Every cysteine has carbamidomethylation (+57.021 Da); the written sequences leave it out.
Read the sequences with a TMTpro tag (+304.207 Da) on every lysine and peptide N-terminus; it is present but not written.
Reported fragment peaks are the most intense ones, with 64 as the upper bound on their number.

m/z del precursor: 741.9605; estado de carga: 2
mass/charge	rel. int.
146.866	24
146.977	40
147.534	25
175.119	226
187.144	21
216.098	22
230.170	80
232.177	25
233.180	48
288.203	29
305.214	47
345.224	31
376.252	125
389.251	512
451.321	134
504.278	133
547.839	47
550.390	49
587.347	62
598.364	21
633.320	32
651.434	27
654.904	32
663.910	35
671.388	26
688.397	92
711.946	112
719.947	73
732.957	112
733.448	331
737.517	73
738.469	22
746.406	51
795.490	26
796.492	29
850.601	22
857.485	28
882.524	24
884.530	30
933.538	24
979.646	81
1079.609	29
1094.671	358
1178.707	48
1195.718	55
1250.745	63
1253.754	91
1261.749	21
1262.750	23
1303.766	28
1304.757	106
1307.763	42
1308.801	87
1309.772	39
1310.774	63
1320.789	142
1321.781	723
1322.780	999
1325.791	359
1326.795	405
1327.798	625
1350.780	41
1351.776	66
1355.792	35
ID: KLEDTIR - secure, 99%
Mods: only the fixed ones
Molecular formula: C53[13C]14H117N13[15N]4O19
Calculated monoisotopic mass: 1481.9063 Da
Intensity explained: 30%
Backbone bonds with an ion: 6 of 6
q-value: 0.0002
Protein's organism: Mus musculus
Measured neutral mass: 1481.906 Da
Annotation:
- 175.119: y1
- 288.203: y2
- 305.214: whole tag
- 389.251: y3
- 504.278: y4
- 547.839: b4++
- 598.364: b5++
- 633.320: y5
- 654.904: b6++
- 732.957: prec-H2O++
- 733.448: prec-NH3++
- 737.517: b1
- 746.406: y6
- 850.601: b2
- 979.646: b3
- 1094.671: b4
- 1195.718: b5
- 1308.801: b6

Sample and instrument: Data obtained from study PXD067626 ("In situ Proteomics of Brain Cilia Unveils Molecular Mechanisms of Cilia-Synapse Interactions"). The sample material stems from Mus musculus. The sample: extract: streptavidin-enriched biotinylated proteins; fraction: fraction 6. Digestion enzyme: trypsin. Fragmentation | HCD.